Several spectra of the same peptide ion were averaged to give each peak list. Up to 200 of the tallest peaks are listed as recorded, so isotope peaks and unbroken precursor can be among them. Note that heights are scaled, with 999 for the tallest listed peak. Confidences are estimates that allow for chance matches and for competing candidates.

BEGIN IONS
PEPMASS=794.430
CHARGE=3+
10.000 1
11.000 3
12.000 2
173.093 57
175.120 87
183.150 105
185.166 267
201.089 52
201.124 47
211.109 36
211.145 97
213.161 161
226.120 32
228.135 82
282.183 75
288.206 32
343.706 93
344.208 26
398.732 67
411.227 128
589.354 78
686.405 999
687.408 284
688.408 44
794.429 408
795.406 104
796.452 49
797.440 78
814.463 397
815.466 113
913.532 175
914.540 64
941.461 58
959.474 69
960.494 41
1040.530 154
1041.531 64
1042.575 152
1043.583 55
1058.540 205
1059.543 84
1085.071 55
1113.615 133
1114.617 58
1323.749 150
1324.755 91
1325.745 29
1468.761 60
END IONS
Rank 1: LVTDEGEKSVPLAEVQPGMLLR, probability 99%
Modifications: none; Formula: C104H177N27O34S; Explained intensity: 95%; Bond coverage: 11 of 21; Protein match: Copper-exporting P-type ATPase (copA, Q59385); Residues: 327-348; Protein's organism: Escherichia coli; Residues the ladder does not order: L1-V2, T3-S9, P11-L12, G18-L20
Ions assigned: 173.09 -> internal AE-CO, 175.12 -> y1, 183.15 -> internal PL-CO, 185.17 -> a2, 201.09 -> internal AE, 201.12 -> internal VT, 211.15 -> internal PL, 213.16 -> b2, 226.12 -> internal QP, 228.14 -> internal VQ, 282.18 -> internal PLA, 288.21 -> y2, 343.71 -> y6^2, 344.21 -> y6^2 iso1, 411.23 -> b4-H2O, 589.35 -> y5, 686.41 -> y6, 687.41 -> y6 iso1, 688.41 -> y6 iso2, 794.43 -> precursor^3, 797.44 -> y7-NH3, 814.46 -> y7, 815.47 -> y7 iso1, 913.53 -> y8, 914.54 -> y8 iso1, 941.46 -> b9-H2O, 959.47 -> b9, 960.49 -> b9 iso1, 1040.53 -> b10-H2O, 1041.53 -> b10-H2O iso1, 1042.58 -> y9, 1043.58 -> y9 iso1, 1058.54 -> b10, 1059.54 -> b10 iso1, 1085.07 -> y20^2, 1113.62 -> y10, 1114.62 -> y10 iso1, 1323.75 -> y12, 1324.76 -> y12 iso1, 1325.75 -> y12 iso2, 1468.76 -> b14

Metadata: Organism of origin: Escherichia coli. Tandem mass spectra were obtained by HCD.